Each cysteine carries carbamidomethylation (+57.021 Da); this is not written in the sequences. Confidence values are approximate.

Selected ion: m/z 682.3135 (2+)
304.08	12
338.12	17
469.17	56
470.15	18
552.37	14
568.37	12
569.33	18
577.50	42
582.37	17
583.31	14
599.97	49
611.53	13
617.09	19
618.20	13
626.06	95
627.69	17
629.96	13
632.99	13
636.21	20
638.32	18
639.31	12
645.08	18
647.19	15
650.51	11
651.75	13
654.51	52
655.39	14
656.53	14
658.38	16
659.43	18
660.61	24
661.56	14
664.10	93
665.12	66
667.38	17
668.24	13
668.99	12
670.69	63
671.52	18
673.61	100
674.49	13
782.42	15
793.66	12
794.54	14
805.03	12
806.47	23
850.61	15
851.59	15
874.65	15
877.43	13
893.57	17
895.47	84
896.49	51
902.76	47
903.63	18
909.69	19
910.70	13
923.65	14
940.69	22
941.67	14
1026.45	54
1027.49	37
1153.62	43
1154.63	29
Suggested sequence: DLDSHTLIMGDF (prob. 99%)
PTMs: none
Elemental formula: C59H90N14O21S
Share of listed intensity explained: 31%
Cleavages seen: 4 of 11
Precursor neutral mass: 1362.612 Da
Termini: one end was not made by the enzyme
Assignments: {"338.12": "y(3)+", "469.17": "y(4)+", "470.15": "y(4)+ 13C", "568.37": "b(5)+ or y(10)++", "582.37": "y(5)+", "599.97": "b(11)++", "673.61": "prec-H2O++", "782.42": "b(7)+", "877.43": "b(8)-H2O+", "895.47": "b(8)+", "896.49": "b(8)+ 13C", "1026.45": "b(9)+", "1027.49": "b(9)+ 13C"}

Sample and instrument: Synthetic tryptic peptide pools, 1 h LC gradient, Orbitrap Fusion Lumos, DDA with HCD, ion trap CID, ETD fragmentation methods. The data were collected using CID fragmentation. Fragment m/z values are accurate only to about 0.5. Sample: chemically synthesised peptides.